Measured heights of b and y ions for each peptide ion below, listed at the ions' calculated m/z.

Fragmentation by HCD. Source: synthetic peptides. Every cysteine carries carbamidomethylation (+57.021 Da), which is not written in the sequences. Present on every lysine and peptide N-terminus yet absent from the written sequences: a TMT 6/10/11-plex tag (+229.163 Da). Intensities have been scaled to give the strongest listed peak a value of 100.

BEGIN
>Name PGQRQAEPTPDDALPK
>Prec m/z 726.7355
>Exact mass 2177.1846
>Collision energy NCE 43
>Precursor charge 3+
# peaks
mass=237.168;height=4 "y2²⁺"
mass=334.706;height=7 "b4²⁺"
mass=376.276;height=20 "y1"
mass=384.244;height=3 "b2"
mass=398.735;height=4 "b5²⁺"
mass=434.254;height=3 "b6²⁺"
mass=473.328;height=100 "y2"
mass=498.775;height=16 "b7²⁺"
mass=512.303;height=5 "b3"
mass=547.301;height=6 "b8²⁺"
mass=586.413;height=5 "y3"
mass=597.825;height=4 "b9²⁺"
mass=657.450;height=6 "y4"
mass=668.404;height=3 "b4"
mass=703.865;height=5 "b11²⁺"
mass=761.378;height=17 "b12²⁺"
mass=772.477;height=3 "y5"
mass=796.897;height=3 "b13²⁺"
mass=867.500;height=1 "b6"
mass=887.504;height=1 "y6"
mass=984.556;height=2 "y7"
mass=996.542;height=5 "b7"
mass=1521.750;height=2 "b12"
END

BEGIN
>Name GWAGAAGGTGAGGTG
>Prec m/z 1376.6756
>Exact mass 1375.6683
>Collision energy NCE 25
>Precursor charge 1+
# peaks
mass=287.192;height=5 "b1"
mass=419.188;height=3 "y6"
mass=473.271;height=27 "b2"
mass=520.236;height=3 "y7"
mass=544.308;height=55 "b3"
mass=577.258;height=2 "y8"
mass=601.330;height=23 "b4"
mass=634.279;height=7 "y9"
mass=672.367;height=68 "b5"
mass=705.316;height=10 "y10"
mass=743.404;height=100 "b6"
mass=776.353;height=3 "y11"
mass=800.425;height=37 "b7"
mass=833.375;height=12 "y12"
mass=857.447;height=34 "b8"
mass=904.412;height=11 "y13"
mass=958.494;height=56 "b9"
mass=1015.516;height=27 "b10"
mass=1086.553;height=69 "b11"
mass=1090.491;height=10 "y14"
mass=1143.574;height=30 "b12"
mass=1200.596;height=22 "b13"
mass=1301.644;height=34 "b14"
END

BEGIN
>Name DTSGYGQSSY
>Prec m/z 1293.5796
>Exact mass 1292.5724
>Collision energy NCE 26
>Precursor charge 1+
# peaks
mass=345.197;height=14 "b1"
mass=446.245;height=10 "b2"
mass=533.277;height=31 "b3"
mass=541.225;height=1 "y5"
mass=590.298;height=28 "b4"
mass=704.289;height=2 "y6"
mass=753.362;height=76 "b5"
mass=761.310;height=3 "y7"
mass=810.383;height=38 "b6"
mass=848.342;height=2 "y8"
mass=938.442;height=100 "b7"
mass=949.390;height=3 "y9"
mass=1025.474;height=70 "b8"
mass=1112.506;height=63 "b9"
END

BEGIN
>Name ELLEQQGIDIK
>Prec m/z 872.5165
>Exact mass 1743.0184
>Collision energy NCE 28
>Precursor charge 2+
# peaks
mass=359.213;height=35 "b1"
mass=376.276;height=46 "y1"
mass=472.297;height=31 "b2"
mass=489.360;height=100 "y2"
mass=585.381;height=32 "b3"
mass=604.387;height=26 "y3"
mass=714.424;height=36 "b4"
mass=717.471;height=6 "y4"
mass=774.492;height=28 "y5"
mass=842.482;height=23 "b5"
mass=902.551;height=13 "y6"
mass=970.541;height=17 "b6"
mass=1027.562;height=7 "b7"
mass=1030.609;height=15 "y7"
mass=1140.646;height=9 "b8"
mass=1159.652;height=14 "y8"
mass=1255.673;height=39 "b9"
mass=1272.736;height=10 "y9"
mass=1368.757;height=9 "b10"
mass=1385.820;height=7 "y10"
END

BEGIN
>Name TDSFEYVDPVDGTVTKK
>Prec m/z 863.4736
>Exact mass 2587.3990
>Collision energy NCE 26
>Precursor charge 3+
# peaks
mass=331.218;height=7 "b1"
mass=367.270;height=1 "y2²⁺"
mass=376.276;height=22 "y1"
mass=417.794;height=6 "y3²⁺"
mass=446.245;height=25 "b2"
mass=467.328;height=4 "y4²⁺"
mass=517.852;height=5 "y5²⁺"
mass=533.277;height=9 "b3"
mass=546.363;height=61 "y6²⁺"
mass=603.877;height=10 "y7²⁺"
mass=680.345;height=10 "b4"
mass=701.937;height=100 "y9²⁺"
mass=733.534;height=6 "y2"
mass=759.451;height=9 "y10²⁺"
mass=808.985;height=2 "y11²⁺"
mass=809.388;height=45 "b5"
mass=834.581;height=14 "y3"
mass=890.516;height=6 "y12²⁺"
mass=933.650;height=8 "y4"
mass=955.038;height=2 "y13²⁺"
mass=972.451;height=29 "b6"
mass=1028.572;height=3 "y14²⁺"
mass=1034.697;height=3 "y5"
mass=1071.520;height=17 "b7"
mass=1072.088;height=5 "y15²⁺"
mass=1091.719;height=14 "y6"
mass=1107.073;height=2 "b16²⁺"
mass=1129.601;height=2 "y16²⁺"
mass=1186.547;height=82 "b8"
mass=1206.746;height=14 "y7"
mass=1305.814;height=3 "y8"
mass=1382.668;height=2 "b10"
mass=1402.867;height=15 "y9"
mass=1497.695;height=11 "b11"
mass=1517.894;height=5 "y10"
mass=1616.962;height=2 "y11"
END

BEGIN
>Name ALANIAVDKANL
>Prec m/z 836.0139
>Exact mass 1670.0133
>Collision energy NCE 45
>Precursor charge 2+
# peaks
mass=132.102;height=1 "y1"
mass=301.207;height=100 "b1"
mass=414.291;height=62 "b2"
mass=485.328;height=43 "b3"
mass=599.371;height=75 "b4"
mass=674.440;height=15 "y4"
mass=712.456;height=22 "b5"
mass=713.445;height=5 "b10²⁺"
mass=783.493;height=18 "b6"
mass=789.467;height=5 "y5"
mass=882.561;height=4 "b7"
mass=888.535;height=3 "y6"
mass=959.572;height=4 "y7"
mass=997.588;height=8 "b8"
END